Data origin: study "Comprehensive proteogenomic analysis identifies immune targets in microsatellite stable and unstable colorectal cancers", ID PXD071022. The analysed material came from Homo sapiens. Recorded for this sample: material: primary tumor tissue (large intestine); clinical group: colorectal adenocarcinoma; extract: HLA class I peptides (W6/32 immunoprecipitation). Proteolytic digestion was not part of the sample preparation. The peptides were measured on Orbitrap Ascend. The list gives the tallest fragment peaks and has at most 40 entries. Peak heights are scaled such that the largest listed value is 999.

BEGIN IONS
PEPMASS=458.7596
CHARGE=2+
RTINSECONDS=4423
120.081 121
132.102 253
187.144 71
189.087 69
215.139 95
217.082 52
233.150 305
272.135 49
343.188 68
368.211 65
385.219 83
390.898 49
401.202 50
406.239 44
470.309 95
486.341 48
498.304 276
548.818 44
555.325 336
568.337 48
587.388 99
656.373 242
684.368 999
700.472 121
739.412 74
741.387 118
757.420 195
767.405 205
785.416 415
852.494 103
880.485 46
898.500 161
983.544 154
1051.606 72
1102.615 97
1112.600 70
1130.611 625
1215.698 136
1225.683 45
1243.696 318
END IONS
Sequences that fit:
1) RDLLGETL, 0.99
Modified residues: none; Molecular formula: C39H69N11O14; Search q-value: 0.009; Protein: Glutathione hydrolase 5 proenzyme (GGT5, P36269); Measured neutral mass: 915.505 Da; Residues the ladder does not order: R1-D2
Matched peaks: b6 at 684.368, b7 at 785.416, b5 at 555.325, y2 at 233.150, b4 at 498.304, y1 at 132.102, a6 at 656.373, b7-H2O at 767.405, a7 at 757.420, a4 at 470.309, y2-H2O at 215.139, b3 at 385.219, y4-H2O at 401.202, b2 at 272.135
Another precursor seems to contribute: RWPKKSAEFLL, 3+, precursor 458.94. Ions: b2 at 343.188, b4 at 568.337, b8 at 983.544, b9 at 1130.611, b10 at 1243.696